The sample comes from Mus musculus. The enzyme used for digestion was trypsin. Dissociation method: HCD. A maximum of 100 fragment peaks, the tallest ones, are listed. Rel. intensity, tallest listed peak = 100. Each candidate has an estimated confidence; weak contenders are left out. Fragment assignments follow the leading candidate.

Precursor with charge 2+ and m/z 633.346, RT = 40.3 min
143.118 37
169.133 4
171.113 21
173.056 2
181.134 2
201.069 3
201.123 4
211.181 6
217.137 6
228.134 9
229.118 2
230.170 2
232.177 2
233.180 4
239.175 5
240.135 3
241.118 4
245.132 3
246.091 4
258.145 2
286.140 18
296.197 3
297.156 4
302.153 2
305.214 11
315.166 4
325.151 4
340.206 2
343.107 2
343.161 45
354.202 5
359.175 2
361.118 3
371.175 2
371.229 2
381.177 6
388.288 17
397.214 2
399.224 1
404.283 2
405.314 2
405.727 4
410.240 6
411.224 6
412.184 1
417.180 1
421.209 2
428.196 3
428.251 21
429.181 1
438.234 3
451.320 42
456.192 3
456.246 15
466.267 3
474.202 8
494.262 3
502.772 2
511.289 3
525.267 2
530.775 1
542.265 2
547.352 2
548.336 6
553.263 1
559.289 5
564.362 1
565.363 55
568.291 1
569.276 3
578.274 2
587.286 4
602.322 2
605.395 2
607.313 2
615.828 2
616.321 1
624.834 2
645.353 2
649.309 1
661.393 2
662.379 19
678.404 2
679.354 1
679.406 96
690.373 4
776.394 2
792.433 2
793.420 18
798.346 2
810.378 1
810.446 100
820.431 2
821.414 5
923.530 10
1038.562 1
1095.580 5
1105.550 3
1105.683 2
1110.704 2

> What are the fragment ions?
451.320 is y1; 565.363 is y2; 679.406 is y3; 810.446 is y4; 405.727 is y4++; 923.530 is y5; 1038.562 is y6; 1095.580 is y7; 171.113 is b2; 228.134 is b3; 343.161 is b4; 456.246 is b5; 587.286 is b6; 547.352 is y2-H2O; 548.336 is y2-NH3; 661.393 is y3-H2O; 662.379 is y3-NH3; 792.433 is y4-H2O; 793.420 is y4-NH3; 397.214 is y4-NH3++; 325.151 is b4-H2O; 438.234 is b5-H2O; 569.276 is b6-H2O; 798.346 is b8-NH3; 143.118 is a2; 315.166 is a4; 428.251 is a5; 559.289 is a6; 624.834 is precursor-NH3++; 173.056 is int. GD; 201.123 is int. DI-CO; 217.137 is int. IM-CO; 229.118 is int. DI; 245.132 is int. IM; 246.091 is int. MN; 286.140 is int. LGD; 359.175 is int. IMN; 399.224 is int. LGDI; 417.180 is int. GDIM; 474.202 is int. DIMN; 305.214 is whole tag

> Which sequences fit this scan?
GLGDIMNNK[+304.2071] [0.99]

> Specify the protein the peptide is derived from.
Ryanodine receptor 2 (Ryr2, E9Q401), residues 2144 to 2152 (shared; other genes: 1).

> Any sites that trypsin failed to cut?
It has none.